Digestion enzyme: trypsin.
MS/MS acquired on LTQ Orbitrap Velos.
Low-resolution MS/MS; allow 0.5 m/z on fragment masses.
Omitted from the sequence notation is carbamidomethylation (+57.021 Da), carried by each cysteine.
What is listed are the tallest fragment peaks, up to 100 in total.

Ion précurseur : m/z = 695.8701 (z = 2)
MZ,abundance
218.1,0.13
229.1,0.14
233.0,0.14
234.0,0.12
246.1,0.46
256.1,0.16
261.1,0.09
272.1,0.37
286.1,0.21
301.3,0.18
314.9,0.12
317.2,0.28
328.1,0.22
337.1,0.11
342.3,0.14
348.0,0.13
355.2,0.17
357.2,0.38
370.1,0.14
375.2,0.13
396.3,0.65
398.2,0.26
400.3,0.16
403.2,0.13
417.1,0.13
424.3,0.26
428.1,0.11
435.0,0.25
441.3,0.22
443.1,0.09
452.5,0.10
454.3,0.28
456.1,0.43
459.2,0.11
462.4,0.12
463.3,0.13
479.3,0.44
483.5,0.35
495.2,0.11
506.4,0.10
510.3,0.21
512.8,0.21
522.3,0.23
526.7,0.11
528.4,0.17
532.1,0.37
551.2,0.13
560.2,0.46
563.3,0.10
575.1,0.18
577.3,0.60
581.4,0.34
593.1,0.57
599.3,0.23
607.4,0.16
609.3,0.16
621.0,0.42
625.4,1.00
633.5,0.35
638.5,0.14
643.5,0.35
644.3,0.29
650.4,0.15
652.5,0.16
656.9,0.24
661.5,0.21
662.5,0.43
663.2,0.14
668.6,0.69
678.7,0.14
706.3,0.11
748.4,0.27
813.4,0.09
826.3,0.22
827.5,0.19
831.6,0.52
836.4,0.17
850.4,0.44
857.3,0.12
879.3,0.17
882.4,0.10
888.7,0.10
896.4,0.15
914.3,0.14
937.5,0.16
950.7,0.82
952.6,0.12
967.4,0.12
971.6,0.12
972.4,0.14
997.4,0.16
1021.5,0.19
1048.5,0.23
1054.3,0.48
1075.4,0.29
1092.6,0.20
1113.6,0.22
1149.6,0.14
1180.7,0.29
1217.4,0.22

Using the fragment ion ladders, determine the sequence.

The precursor at m/z 695.8701, charge 2+, has a neutral mass of 1389.726 Da.

In the y series, reading runs from the C-terminus and begins at water plus a proton (19.018):
y2 246.1: +227.1 = a gap that may be A + R, or K/Q + V, or L/I + N (this step gives no order)
y3 317.2: +71.1 = A
y5 459.2: +142.0 = perhaps A + A
y6 560.2: +101.0 = T
y7 661.5: +101.3 = T
y8 748.4: +86.9 = S
y10 950.7: +202.3 = a gap that may be A + M, or D + S, or T + T (this step gives no order)
y11 1021.5: +70.8 = A
y12 1092.6: +71.1 = A
y13 1149.6: +57.0 = G
Last y ion to whole peptide (MH+): 241.1 = a gap that may be K/Q + L/I (this step gives no order)

The b-ion series, read from the N-terminus, with a start of 1.007 (one proton):
b? 441.3: +440.3 = a gap of unknown composition
b? 643.5: +202.2 = a gap that may be A + M, or D + S, or T + T (this step gives no order)
b? 831.6: +188.1 = a gap that may be G + M, or S + T (this step gives no order)

From these steps alone: [gap 241.1]GAA[gap 202.2]STT[gap 142.0]A[gap 227.1].

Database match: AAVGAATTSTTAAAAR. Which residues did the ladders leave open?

The gap of 241.1 is AAV, calculated 241.143.
The gap of 202.2 is TT, calculated 202.095.
The gap of 142.0 is AA, calculated 142.074.
The gap of 227.1 is AR, calculated 227.138.
The whole peptide comes to 1389.721 Da, against 1389.726 measured.

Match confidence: confident
Fragment ions: 246.1 y2, 317.2 y3, 342.3 a5, 441.3 b6, 459.2 y5, 560.2 y6, 643.5 b8, 661.5 y7, 748.4 y8, 831.6 b10, 950.7 y10, 1021.5 y11, 1092.6 y12, 1149.6 y13